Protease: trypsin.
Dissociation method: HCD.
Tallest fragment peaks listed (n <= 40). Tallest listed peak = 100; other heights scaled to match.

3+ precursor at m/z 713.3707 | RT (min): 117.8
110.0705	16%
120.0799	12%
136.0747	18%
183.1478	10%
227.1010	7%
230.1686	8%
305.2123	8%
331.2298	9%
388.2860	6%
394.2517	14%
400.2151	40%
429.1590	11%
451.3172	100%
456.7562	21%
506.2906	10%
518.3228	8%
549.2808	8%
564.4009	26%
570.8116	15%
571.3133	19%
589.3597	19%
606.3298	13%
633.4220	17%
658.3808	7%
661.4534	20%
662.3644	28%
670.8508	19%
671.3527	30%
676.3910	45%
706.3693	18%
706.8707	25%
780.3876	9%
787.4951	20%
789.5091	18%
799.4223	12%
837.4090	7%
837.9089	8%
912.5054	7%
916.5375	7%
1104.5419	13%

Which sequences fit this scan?
  [TMTpro]-NVASPESDFGVS[Phospho]LK[TMTpro], probability 0.99

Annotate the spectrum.
  120.0799 imm. F
  305.2123 tag ion
  429.1590 PESD internal
  451.3172 y1+
  518.3228 b2+
  564.4009 y2+
  589.3597 b3+
  633.4220 y3-H3PO4+
  658.3808 b4-H2O+
  676.3910 b4+
  789.5091 y5-H3PO4+
  1104.5419 b8+